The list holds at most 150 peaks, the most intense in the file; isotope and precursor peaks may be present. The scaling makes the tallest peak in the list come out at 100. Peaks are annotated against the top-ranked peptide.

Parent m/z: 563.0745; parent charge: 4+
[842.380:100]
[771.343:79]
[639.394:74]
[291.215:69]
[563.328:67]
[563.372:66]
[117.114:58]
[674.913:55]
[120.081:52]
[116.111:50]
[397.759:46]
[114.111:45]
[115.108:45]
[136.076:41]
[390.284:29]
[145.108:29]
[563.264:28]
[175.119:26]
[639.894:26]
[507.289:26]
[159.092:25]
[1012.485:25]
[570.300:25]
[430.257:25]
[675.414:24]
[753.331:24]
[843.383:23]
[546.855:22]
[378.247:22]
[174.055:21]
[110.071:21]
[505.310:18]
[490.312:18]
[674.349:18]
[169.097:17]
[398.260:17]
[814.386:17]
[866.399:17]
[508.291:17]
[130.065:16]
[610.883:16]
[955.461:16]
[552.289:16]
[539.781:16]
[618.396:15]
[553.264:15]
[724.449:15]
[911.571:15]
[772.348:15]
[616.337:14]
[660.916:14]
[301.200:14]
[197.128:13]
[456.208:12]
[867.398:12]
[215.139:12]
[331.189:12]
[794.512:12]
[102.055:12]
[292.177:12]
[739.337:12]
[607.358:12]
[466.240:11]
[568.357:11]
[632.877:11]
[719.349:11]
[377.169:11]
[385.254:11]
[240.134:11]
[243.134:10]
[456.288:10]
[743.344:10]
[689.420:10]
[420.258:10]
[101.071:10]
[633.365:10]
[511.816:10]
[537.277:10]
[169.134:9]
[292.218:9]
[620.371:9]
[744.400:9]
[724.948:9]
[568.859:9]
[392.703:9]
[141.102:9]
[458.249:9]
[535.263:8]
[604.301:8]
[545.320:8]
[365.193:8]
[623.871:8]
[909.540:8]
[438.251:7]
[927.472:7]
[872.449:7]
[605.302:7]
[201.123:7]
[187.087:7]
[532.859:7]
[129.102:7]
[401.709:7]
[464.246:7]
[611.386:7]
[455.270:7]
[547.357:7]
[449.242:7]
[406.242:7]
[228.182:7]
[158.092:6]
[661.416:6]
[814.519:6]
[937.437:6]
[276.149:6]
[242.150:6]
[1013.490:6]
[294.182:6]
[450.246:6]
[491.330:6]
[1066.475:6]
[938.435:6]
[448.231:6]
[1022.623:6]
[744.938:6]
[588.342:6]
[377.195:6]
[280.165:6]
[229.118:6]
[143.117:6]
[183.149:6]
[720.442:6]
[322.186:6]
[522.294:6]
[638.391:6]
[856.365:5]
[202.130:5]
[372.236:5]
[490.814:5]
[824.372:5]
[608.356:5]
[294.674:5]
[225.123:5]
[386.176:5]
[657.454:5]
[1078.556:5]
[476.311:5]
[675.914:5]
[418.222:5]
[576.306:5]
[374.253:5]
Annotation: 175.119 is y1, 385.254 is y3, 657.454 is y4, 794.512 is y5, 397.759 is y5++, 909.540 is y6, 455.270 is y6++, 1022.623 is y7, 511.816 is y7++, 568.357 is y8++, 632.877 is y9++, 689.420 is y10++, 545.320 is y12+++, 331.189 is b1, 430.257 is b2, 616.337 is b3, 744.400 is b4, 872.449 is b5, 158.092 is y1-NH3, 623.871 is y9-H2O++, 744.938 is y11-NH3++, 588.342 is a3, 101.071 is imm Q, 102.055 is imm E, 110.071 is imm H, 159.092 is imm W, 145.108 is tag ion, 114.111 is reporter ion, 115.108 is reporter ion, 116.111 is reporter ion, 117.114 is reporter ion, 398.260 is y5++ 13C, 568.859 is y8++ 13C
Ranking:
1. [+144.1021]-WVWQQLELLDHK[+144.1021]PLR	0.99
Molecular formula: C101[13C]6H165N27[15N]2O24
Precursor mass error: -1.6 ppm
Intensity explained: 25%
Cleavages seen: 13 of 14
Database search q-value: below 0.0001
Protein match: Cyclic nucleotide-binding domain-containing protein 2 (Cnbd2, Q9D5U8)
Neutral mass: 2248.269 Da

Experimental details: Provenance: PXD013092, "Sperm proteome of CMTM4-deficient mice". The sample analysed here came from Mus musculus. Conditions of this sample: material: sperm; itraq mix: Cmtm4 knockout and wild type. Proteins were cut into peptides with trypsin. The instrument was Q Exactive.